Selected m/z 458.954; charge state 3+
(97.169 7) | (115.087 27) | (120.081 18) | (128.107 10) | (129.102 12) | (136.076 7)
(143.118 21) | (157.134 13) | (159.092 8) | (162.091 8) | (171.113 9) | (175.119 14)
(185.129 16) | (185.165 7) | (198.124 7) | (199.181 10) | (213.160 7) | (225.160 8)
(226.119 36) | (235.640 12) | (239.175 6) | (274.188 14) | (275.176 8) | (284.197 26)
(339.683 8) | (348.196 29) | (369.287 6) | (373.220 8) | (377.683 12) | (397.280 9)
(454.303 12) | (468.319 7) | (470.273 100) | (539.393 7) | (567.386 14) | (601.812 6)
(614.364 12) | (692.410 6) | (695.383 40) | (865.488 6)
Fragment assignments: 175.119 y1 +R; 373.220 y3 +PT; 470.273 y4 +P; 235.640 y4++; 695.383 y6 +PQ; 348.196 y6++; 865.488 y8 +GL; 185.129 b2 +LA; 284.197 b3 +V; 397.280 b4 +L; 567.386 b6 +LG; 339.683 y6-NH3++; 157.134 a2; 369.287 a4; 539.393 a6; 143.118 int. AV-CO; 171.113 int. AV; 185.165 int. VL-CO; 198.124 int. PQ-CO; 213.160 int. VL; 226.119 int. PQ
Assignment: LAVLLGLPQPPTR (near certain)
Formula: C64H111N17O16
Explained intensity: 66%
Backbone bonds with an ion: 9 of 12
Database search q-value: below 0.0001
Protein's organism: Drosophila melanogaster
Neutral mass: 1373.840 Da

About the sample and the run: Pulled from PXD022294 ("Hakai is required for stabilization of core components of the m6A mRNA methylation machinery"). This one is from Drosophila melanogaster. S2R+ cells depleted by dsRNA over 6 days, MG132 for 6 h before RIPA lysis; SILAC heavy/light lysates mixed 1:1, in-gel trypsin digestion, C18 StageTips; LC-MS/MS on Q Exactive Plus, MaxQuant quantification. Recorded for this sample: strain: S2R+; material: cells; genotype: control knockdown (lacZ dsRNA). Digestion protease: trypsin. Spectra were recorded on Q Exactive Plus using HCD fragmentation.